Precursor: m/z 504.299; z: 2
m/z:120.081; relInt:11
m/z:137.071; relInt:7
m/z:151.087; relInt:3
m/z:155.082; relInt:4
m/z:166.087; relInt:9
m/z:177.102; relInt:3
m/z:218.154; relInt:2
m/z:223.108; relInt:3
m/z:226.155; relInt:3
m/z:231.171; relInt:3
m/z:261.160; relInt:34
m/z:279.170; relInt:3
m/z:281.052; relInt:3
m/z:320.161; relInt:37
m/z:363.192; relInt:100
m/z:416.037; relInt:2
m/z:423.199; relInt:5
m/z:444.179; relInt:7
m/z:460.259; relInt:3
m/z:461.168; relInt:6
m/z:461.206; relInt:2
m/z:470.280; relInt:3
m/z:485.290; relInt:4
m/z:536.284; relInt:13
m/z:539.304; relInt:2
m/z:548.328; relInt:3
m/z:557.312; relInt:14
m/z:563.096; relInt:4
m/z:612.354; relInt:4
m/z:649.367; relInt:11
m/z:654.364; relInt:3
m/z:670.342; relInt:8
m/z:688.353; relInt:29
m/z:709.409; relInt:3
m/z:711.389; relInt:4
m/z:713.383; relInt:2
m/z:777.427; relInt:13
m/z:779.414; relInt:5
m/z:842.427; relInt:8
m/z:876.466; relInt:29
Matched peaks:
y(2) 231.171
b(4) 423.199
b(5) 536.284
b(6) 649.367
b(7) 777.427
Candidates, best first:
  LHGDIIQLV | 65%
  DHAVLLQVI | 10%
  another sequence or form | 25%
Neutral mass: 1006.583 Da
Further peaks fit a co-eluting peptide: MPKISMPGF/2 at m/z 504.26, with y(1) 166.087, y(2) 223.108, y(3) 320.161, b(4) 470.280, b(5) 557.312, b(6) 688.353, y(7) 779.414, b(8) 842.427, y(8) 876.466

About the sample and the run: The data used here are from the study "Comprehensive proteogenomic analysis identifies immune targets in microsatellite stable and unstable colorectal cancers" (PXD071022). This one is from Homo sapiens. Sample conditions: material: primary tumor tissue (colon); clinical group: colorectal adenocarcinoma; extract: HLA class I peptides (W6/32 immunoprecipitation). Which protease was used? None; the peptides were measured undigested. Acquisition instrument: Orbitrap Ascend.